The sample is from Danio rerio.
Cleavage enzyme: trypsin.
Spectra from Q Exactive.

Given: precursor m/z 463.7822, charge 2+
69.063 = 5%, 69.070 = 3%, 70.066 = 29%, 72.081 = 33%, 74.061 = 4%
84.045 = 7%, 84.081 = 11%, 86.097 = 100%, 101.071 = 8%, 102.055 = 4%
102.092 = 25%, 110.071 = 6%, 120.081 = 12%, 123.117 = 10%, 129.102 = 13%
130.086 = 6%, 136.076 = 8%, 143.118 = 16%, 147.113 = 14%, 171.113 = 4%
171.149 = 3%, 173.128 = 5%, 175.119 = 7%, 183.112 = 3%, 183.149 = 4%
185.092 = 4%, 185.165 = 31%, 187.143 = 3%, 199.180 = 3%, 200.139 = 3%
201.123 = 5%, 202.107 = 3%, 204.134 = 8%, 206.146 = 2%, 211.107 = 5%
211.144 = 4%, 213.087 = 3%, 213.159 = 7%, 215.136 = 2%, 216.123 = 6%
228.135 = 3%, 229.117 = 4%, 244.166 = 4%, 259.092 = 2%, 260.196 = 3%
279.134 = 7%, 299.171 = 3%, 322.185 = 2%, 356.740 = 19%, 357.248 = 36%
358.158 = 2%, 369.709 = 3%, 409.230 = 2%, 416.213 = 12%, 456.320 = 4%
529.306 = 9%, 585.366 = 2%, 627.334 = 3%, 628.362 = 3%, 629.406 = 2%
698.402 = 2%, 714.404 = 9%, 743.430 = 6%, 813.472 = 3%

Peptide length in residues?
8 residues long.

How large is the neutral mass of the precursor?
925.550 Da [(m/z − 1.00728) × 2].

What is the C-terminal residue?
Residue: lysine (K).

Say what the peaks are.
imm P	70.066
imm V	72.081
imm E-H2O	84.045
imm K-NH3	84.081
imm L/I	86.097
imm E	102.055
y1-H2O	129.102
y1-NH3	130.086
y1	147.113
PL-CO internal	183.149
a2	185.165
VE-CO internal	201.123
VE-H2O internal	211.107
PL internal	211.144
b2	213.159
VE internal	229.117
EE internal	259.092
y2	260.196
y3	357.248
VEE internal	358.158
y4	456.320
y5	585.366
y6	714.404
y7	813.472

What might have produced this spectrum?
IVEEVPLK [very strong]